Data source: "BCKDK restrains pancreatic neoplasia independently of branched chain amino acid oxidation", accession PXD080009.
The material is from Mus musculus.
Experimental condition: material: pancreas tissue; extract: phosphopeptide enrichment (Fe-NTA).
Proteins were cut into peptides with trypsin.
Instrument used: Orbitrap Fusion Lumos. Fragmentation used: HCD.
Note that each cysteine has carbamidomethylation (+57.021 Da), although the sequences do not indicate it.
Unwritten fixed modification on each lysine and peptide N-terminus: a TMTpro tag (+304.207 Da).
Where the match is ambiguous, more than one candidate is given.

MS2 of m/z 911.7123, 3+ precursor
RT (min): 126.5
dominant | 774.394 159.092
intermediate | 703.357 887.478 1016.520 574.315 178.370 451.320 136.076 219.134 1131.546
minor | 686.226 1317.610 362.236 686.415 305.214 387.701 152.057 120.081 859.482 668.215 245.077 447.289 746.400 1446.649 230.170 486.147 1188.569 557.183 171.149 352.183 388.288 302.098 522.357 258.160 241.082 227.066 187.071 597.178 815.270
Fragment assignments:
219.134,y_2 +VT
362.236,b_1 +G
574.315,b_3 +PD
703.357,b_4 +E
774.394,b_5 +A
887.478,b_6 +I
1016.520,b_7 +E
1131.546,b_8 +D
1188.569,b_9 +G
1317.610,b_10 +E
1446.649,b_11 +E
746.400,a_5
859.482,a_6
187.071,int. GE
227.066,int. DE-18
245.077,int. DE
302.098,int. EDG
159.092,imm. W
305.214,tag ion
Match: GPDEAIEDGEEGS(ph)EDDAEWVVT
Conf.: 0.99
Modified residues: phosphorylation on S13
Molecular formula: C105[13C]7H167N24[15N]2O51P
Monoisotopic mass: 2732.1187 Da
Explained intensity: 67%
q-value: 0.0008
Protein: EH domain-containing protein 2 (Ehd2, Q8BH64)
Taxon: Mus musculus
Peptide ends: one end was not made by the enzyme
Order not shown by the fragments: P2-D3, G12-V20, V21-T22